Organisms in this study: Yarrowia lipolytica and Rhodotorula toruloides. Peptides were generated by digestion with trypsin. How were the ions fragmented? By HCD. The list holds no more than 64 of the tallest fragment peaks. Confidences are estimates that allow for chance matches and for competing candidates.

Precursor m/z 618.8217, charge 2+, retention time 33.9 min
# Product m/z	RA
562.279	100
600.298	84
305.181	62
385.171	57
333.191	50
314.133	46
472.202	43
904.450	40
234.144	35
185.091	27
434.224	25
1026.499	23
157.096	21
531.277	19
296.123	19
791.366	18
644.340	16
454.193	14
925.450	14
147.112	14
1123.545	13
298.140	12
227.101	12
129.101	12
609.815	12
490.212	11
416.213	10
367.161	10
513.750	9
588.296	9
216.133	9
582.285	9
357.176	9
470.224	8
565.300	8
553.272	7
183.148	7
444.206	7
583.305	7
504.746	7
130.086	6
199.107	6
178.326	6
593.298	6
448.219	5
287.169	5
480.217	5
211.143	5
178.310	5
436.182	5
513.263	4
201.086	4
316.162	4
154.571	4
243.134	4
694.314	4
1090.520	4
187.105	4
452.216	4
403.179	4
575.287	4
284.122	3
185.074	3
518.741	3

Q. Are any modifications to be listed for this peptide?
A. The answer is no.

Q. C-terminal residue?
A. Lysine, K.

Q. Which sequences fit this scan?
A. IPTGSHPVDWK (confident)

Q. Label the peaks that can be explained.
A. 147.112 -> y1, 333.191 -> y2, 448.219 -> y3, 644.340 -> y5, 925.450 -> y8, 1026.499 -> y9, 513.750 -> y9^2, 1123.545 -> y10, 562.279 -> y10^2, 211.143 -> b2, 593.298 -> b6, 904.450 -> b9, 1090.520 -> b10, 129.101 -> y1-H2O, 130.086 -> y1-NH3, 316.162 -> y2-NH3, 504.746 -> y9-H2O^2, 553.272 -> y10-H2O^2, 575.287 -> b6-H2O, 183.148 -> a2, 609.815 -> precursor-H2O^2, 480.217 -> PTGSH internal

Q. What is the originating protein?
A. glucan 1,3-beta-glucosidase (FGENESH: predicted gene_4.41, A0A0K3C9I2, Rhodotorula toruloides), residues 241 to 251 (shared; other genes: 2).

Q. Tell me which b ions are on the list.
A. b2, b6, b9 and b10.

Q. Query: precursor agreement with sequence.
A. Theoretical m/z 618.8222; mass error -0.8 ppm.

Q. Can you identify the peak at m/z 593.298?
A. The m/z 593.298 peak is b6, meaning the first 6 residues (IPTGSH), charge 1+.